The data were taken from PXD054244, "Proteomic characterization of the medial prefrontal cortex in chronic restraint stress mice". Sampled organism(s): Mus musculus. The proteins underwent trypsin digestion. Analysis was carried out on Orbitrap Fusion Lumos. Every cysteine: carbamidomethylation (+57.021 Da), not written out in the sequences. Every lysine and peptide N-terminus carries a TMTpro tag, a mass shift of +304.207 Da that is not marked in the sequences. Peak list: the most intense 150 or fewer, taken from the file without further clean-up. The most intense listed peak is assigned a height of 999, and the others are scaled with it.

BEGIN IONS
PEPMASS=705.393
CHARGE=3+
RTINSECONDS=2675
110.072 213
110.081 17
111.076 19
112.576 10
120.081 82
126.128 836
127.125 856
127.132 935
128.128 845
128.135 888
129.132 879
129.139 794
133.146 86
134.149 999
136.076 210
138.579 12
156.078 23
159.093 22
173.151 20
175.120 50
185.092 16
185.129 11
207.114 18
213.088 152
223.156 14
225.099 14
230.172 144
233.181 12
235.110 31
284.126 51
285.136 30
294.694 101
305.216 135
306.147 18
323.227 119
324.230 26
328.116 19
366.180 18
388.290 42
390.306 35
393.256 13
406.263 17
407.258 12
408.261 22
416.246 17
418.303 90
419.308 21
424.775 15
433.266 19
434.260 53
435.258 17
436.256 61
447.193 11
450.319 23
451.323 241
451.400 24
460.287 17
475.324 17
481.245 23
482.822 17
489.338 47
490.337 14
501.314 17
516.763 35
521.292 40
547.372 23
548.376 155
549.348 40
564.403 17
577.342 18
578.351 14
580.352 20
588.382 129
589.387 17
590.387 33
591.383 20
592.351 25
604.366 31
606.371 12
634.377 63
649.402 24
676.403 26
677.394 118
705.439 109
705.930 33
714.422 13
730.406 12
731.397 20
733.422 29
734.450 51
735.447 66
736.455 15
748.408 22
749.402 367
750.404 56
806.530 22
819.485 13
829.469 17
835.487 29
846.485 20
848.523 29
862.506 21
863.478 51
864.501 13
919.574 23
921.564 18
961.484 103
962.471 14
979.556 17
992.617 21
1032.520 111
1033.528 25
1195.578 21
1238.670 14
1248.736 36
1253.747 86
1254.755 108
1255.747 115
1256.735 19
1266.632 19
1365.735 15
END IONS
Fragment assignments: {"451.323": "y1 +K", "588.382": "y2 +H", "294.694": "y2²⁺", "735.447": "y3 +F", "424.775": "y4²⁺ +L", "919.574": "y5 +A", "460.287": "y5²⁺", "577.342": "y7²⁺ +AY", "434.260": "b1 +E", "521.292": "b2 +S", "634.377": "b3 +L", "749.402": "b4 +D", "961.484": "b6 +PD", "1032.520": "b7 +A", "1195.578": "b8 +Y", "1266.632": "b9 +A", "731.397": "b4-H2O", "406.263": "a1", "185.092": "DP-CO internal", "185.129": "AL internal", "207.114": "AY-CO internal", "213.088": "DP internal", "235.110": "AY internal", "284.126": "PDA internal", "285.136": "FH internal", "306.147": "AYA internal", "328.116": "DPD internal", "110.072": "immonium H", "120.081": "immonium F", "136.076": "immonium Y", "305.216": "intact tag", "126.128": "tag reporter", "127.125": "tag reporter", "127.132": "tag reporter", "128.128": "tag reporter", "128.135": "tag reporter", "129.132": "tag reporter", "129.139": "tag reporter", "133.146": "tag reporter", "134.149": "tag reporter", "111.076": "immonium H+i", "589.387": "y2+i", "736.455": "y3+i", "750.404": "b4+i", "1033.528": "b7+i"}
Best candidate: ESLDPDAYALFHK
Probability: 0.90
Formula: C85[13C]14H150N18[15N]4O28
Bond coverage: 11 of 12
Observed mass: 2113.157 Da